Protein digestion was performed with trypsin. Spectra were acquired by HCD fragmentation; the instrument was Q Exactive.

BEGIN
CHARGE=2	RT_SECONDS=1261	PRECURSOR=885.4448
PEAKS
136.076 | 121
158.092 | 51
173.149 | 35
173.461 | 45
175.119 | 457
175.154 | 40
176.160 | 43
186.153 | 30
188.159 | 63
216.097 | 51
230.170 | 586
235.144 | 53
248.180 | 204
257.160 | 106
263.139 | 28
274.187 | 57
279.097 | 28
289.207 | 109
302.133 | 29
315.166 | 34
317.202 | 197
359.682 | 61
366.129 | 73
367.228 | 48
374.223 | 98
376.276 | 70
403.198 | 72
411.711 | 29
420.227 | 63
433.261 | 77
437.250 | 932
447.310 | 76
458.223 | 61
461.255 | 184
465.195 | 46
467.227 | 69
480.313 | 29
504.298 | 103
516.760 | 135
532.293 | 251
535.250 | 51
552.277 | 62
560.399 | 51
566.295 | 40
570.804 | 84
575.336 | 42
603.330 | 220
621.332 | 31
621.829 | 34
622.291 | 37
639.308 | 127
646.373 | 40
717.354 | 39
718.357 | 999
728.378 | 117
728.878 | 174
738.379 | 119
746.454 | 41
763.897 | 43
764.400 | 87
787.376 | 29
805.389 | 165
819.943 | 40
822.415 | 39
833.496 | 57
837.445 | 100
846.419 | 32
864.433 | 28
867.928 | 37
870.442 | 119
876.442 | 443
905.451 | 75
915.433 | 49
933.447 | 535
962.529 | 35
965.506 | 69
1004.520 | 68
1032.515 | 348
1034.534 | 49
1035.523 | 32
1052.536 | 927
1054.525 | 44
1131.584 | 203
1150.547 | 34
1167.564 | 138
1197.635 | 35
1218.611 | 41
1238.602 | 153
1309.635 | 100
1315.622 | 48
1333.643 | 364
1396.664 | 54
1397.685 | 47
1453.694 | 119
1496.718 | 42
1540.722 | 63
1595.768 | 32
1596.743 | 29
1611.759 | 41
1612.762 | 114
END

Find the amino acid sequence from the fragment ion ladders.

Since the precursor at m/z 885.4448 has charge 2+, its neutral mass is 1768.875 Da.

With water plus a proton (19.018) as the starting point, the y ladder from the C-terminus reads:
y1 175.119: +156.101 = R
y2 274.187: +99.068 = V
y3 437.250: +163.063 = Y
y4 552.277: +115.027 = D
y5 639.308: +87.031 = S
y6 738.379: +99.071 = V
y7 837.445: +99.066 = V
y8 965.506: +128.061 = Q
y9 1052.536: +87.030 = S
y10 1167.564: +115.028 = D
y11 1238.602: +71.038 = A
y12 1309.635: +71.033 = A
y13 1396.664: +87.029 = S
y14 1453.694: +57.030 = G
From the last y ion up to MH+: 316.19 = S with the terminal +229.16

b ions read from the N-terminal end; the starting point is a proton (1.007):
b1 317.202: +316.195 = S with the terminal +229.16
b2 374.223: +57.021 = G
b3 461.255: +87.032 = S
b4 532.293: +71.038 = A
b5 603.330: +71.037 = A
b6 718.357: +115.027 = D
b7 805.389: +87.032 = S
b8 933.447: +128.058 = Q
b9 1032.515: +99.068 = V
b10 1131.584: +99.069 = V
b11 1218.611: +87.027 = S
b12 1333.643: +115.032 = D
b13 1496.718: +163.075 = Y
b14 1595.768: +99.050 = V
Delta (MH+ - H2O - last b): 156.10 = R

Result: (tmt)-SGSAADSQVVSDYVR, 1768.879 Da (calculated).

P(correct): 0.99
Fragment annotation: immonium Y (136.076), y1-NH3 (158.092), y1 (175.119), internal-SQ (216.097), cleaved tag (230.170), internal-YV-CO (235.144), y2-NH3 (257.160), internal-YV (263.139), y2 (274.187), internal-DY (279.097), a1 (289.207), internal-VSD (302.133), internal-SQV (315.166), b1 (317.202), internal-SDY (366.129), b2 (374.223), y3-NH3 (420.227), a3 (433.261), y3 (437.250), b3 (461.255), internal-VSDY (465.195), a4 (504.298), b4 (532.293), y4-NH3 (535.250), y4 (552.277), a5 (575.336), b5 (603.330), y5 (639.308), b6 (718.357), y6 (738.379), b7-H2O (787.376), b7 (805.389), y7 (837.445), precursor-H2O^2 (876.442), a8 (905.451), b8-H2O (915.433), b8 (933.447), y8 (965.506), a9 (1004.520), b9 (1032.515), y9-H2O (1034.534), y9 (1052.536), b10 (1131.584), y10-NH3 (1150.547), y10 (1167.564), b11 (1218.611), y11 (1238.602), y12 (1309.635), b12-H2O (1315.622), b12 (1333.643), y13 (1396.664), y14 (1453.694), b13 (1496.718), b14 (1595.768)